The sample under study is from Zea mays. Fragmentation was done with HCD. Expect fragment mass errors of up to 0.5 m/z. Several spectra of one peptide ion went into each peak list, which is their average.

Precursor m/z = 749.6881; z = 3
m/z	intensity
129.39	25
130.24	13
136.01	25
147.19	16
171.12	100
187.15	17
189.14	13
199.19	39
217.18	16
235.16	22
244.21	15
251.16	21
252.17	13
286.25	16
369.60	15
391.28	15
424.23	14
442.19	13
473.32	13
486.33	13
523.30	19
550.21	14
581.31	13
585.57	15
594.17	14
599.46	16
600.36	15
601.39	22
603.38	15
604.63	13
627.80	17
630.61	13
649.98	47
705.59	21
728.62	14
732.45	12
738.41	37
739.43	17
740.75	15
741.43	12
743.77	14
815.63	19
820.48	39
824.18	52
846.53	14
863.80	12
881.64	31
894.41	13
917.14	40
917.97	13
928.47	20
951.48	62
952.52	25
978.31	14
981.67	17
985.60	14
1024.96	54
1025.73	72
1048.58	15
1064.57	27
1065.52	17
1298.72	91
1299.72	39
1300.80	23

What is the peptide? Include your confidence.
VVSEADGYQPHLMAPEQGYR
Estimated confidence: 0.99

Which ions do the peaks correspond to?
523.30	y4
820.48	y7 +APE
951.48	y8 +M
1064.57	y9 +L
1298.72	y11 +PH
649.98	y11 2+
824.18	y14 2+ +GYQ
881.64	y15 2+ +D
917.14	y16 2+ +A
981.67	y17 2+ +E
1024.96	y18 2+ +S
199.19	b2 +VV
286.25	b3 +S
486.33	b5 +EA
171.12	a2
601.39	b6 or y10 2+
743.77	precursor-H2O 3+
136.01	imm. Y
952.52	y8 13C
1065.52	y9 13C
1299.72	y11 13C

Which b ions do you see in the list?
b2, b3 and b5.

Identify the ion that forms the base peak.
It is a2 at m/z 171.12: the first 2 residues (VV), charge 1+, minus CO.